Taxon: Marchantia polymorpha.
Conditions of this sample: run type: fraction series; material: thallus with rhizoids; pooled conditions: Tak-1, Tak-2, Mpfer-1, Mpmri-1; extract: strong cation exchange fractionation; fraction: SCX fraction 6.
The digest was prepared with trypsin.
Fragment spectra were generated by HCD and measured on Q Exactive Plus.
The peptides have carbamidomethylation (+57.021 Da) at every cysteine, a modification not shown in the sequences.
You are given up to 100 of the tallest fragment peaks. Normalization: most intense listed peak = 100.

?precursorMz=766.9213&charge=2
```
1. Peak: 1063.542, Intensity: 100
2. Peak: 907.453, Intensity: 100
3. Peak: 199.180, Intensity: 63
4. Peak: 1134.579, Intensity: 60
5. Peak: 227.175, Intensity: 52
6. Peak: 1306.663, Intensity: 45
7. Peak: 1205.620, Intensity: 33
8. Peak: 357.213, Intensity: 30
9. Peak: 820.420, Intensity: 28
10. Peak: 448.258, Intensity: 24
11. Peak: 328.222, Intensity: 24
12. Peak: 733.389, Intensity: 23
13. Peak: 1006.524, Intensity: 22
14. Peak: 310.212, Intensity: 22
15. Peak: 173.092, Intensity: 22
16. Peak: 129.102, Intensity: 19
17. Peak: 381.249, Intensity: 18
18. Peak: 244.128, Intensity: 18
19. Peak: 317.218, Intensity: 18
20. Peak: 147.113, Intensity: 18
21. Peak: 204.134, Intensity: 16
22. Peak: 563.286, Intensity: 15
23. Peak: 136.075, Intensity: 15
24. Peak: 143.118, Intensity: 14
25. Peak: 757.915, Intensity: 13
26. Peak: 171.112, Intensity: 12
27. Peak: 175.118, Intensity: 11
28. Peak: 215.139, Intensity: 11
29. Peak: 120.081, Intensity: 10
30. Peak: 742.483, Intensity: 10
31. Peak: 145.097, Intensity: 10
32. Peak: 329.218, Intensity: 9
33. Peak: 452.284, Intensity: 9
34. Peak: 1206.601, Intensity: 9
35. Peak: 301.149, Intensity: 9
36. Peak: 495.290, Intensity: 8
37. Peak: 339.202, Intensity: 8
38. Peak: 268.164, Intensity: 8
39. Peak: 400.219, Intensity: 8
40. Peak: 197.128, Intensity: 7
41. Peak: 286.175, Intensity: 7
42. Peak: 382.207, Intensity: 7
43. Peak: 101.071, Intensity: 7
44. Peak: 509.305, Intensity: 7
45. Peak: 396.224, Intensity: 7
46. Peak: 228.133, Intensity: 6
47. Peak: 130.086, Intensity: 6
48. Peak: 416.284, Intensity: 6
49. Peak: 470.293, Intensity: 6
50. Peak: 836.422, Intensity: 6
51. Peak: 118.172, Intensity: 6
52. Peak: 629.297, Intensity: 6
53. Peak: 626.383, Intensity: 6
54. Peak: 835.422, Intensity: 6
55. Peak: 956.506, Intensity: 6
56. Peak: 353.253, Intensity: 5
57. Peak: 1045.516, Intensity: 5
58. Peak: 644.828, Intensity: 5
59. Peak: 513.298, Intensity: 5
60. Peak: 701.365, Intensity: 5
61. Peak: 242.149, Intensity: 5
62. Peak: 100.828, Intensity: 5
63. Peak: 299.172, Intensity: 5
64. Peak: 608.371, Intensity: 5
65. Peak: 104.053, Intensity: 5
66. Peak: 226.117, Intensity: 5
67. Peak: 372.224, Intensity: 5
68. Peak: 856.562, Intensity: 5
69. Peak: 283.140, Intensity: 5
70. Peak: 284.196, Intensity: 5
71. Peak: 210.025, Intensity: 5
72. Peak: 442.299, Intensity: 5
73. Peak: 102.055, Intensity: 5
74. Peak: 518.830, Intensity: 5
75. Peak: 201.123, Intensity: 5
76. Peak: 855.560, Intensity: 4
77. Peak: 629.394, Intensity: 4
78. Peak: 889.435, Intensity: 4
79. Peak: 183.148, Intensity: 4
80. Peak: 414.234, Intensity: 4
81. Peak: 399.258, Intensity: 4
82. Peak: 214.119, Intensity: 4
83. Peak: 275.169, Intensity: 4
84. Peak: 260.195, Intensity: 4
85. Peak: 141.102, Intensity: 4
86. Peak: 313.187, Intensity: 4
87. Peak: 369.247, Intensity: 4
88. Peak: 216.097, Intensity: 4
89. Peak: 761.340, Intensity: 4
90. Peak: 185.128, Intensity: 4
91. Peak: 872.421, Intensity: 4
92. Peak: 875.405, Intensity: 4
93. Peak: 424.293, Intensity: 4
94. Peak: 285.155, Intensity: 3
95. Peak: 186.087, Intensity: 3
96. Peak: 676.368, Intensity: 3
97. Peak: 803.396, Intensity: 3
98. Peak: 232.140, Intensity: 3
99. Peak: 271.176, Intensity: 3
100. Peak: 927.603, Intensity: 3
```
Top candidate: ILTAAGVSSGIDMGLK (prob. 99%)
Modified residues: none
Monoisotopic mass: 1531.8280 Da
Error: +0.0 ppm
Share of listed intensity explained: 76%
Protein: DJ-1/PfpI domain-containing protein (AXG93_1275s1410, A0A176VLF2)
Protein positions: 152-167
Taxon: Marchantia polymorpha
Residues whose order the peaks leave open: none
Fragment matches:
ion	m/z
y1	147.11
y2	260.20
y3	317.22
y4	448.26
y5	563.29
y6	676.37
y7	733.39
y8	820.42
y9	907.45
y10	1006.52
y11	1063.54
y12	1134.58
y13	1205.62
y14	1306.66
b2	227.18
b3	328.22
b4	399.26
b5	470.29
b7	626.38
y1-H2O	129.10
y1-NH3	130.09
y8-NH3	803.40
y9-H2O	889.44
y14-H2O 2+	644.83
y15-H2O 2+	701.37
b3-H2O	310.21
b4-H2O	381.25
b5-H2O	452.28
b6-H2O	509.31
b7-H2O	608.37
a2	199.18
a5	442.30
precursor-H2O 2+	757.92
int(GI-CO)	143.12
int(TA-CO)	145.10
int(GI)	171.11
int(TA)	173.09
int(LT-H2O)	197.13
int(LT)	215.14
int(TAA-H2O)	226.12
int(AGV)	228.13
int(TAA)	244.13
int(LTA-H2O)	268.16
int(LTA)	286.18
int(AAGV)	299.17
int(TAAG)	301.15
int(LTAA)	357.21
immonium M	104.05